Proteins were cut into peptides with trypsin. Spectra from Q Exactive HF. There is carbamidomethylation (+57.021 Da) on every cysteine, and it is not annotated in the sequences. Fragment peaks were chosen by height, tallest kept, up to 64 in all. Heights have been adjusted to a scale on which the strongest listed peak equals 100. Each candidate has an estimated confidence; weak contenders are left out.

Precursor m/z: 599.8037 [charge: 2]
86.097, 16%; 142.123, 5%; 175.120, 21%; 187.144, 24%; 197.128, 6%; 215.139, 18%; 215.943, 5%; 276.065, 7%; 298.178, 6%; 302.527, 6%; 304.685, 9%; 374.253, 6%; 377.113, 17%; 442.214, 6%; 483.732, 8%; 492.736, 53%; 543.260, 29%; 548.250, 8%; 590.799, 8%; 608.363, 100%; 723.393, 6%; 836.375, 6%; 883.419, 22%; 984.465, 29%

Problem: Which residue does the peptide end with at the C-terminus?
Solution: Arginine [R].

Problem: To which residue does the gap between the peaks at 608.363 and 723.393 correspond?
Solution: Difference 115.030, in line with aspartate (D) (residue mass 115.027).

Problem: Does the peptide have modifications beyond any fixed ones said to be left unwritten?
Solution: None.

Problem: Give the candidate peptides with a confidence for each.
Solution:
#1 LTTCDPHAKR: 0.99

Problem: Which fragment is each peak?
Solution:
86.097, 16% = imm L/I; 142.123, 5% = unassigned; 175.120, 21% = y1; 187.144, 24% = a2; 197.128, 6% = b2-H2O; 215.139, 18% = b2; 215.943, 5% = unassigned; 276.065, 7% = internal CD; 298.178, 6% = b3-H2O; 302.527, 6% = unassigned; 304.685, 9% = y5++; 374.253, 6% = y3; 377.113, 17% = internal TCD; 442.214, 6% = y7++; 483.732, 8% = y8-H2O++; 492.736, 53% = y8++; 543.260, 29% = y9++; 548.250, 8% = unassigned; 590.799, 8% = parent-H2O++; 608.363, 100% = y5; 723.393, 6% = y6; 836.375, 6% = unassigned; 883.419, 22% = y7; 984.465, 29% = y8

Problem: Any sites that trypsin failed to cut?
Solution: 1, C-terminal to K9.

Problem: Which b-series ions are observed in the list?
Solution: b2.